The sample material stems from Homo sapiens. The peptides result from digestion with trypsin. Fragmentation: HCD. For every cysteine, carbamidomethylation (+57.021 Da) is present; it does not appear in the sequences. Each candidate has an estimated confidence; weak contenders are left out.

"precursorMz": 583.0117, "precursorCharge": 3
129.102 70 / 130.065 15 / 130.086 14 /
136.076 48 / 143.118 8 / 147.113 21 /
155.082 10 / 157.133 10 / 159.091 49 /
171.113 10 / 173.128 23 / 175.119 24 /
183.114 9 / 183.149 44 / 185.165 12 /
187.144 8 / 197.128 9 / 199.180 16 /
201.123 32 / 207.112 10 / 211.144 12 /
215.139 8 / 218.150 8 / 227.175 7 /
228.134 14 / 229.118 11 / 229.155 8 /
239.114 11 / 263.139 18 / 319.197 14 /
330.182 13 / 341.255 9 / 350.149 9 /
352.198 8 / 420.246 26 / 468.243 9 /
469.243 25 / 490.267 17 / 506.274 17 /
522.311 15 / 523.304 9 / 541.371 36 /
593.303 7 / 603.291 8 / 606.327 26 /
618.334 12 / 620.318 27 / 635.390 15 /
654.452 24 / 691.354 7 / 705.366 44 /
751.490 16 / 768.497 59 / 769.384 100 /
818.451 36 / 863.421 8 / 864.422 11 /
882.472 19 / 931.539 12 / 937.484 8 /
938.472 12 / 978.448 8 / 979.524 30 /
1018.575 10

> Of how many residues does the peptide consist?
The peptide has 15 residues.

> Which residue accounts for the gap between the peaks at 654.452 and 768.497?
Observed difference: 114.045. Matching residue: asparagine (N). Residue mass: 114.043.

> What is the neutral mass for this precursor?
The neutral mass is 1746.013 Da, from (m/z − 1.00728) × 3.

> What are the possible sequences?
KIVSILNPIYWTTAK [almost certain]

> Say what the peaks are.
y(1)-H2O = 129.102 | y(1)-NH3 = 130.086 | immonium Y = 136.076 | y(1) = 147.113 | immonium W = 159.091 | int. PI-CO = 183.149 | int. IL-CO = 199.180 | y(2)-NH3 = 201.123 | int. PI = 211.144 | y(2) = 218.150 | int. IL = 227.175 | int. LN = 228.134 | y(3) = 319.197 | b(3) = 341.255 | int. YW = 350.149 | y(4) = 420.246 | y(8)++ = 490.267 | b(5) = 541.371 | y(5) = 606.327 | b(6) = 654.452 | b(7) = 768.497 | y(6) = 769.384 | y(7) = 882.472 | y(8) = 979.524

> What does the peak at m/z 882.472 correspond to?
m/z 882.472 is y(7): the last 7 residues (IYWTTAK), charge 1+.

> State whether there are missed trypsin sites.
1, on the C-terminal side of K1.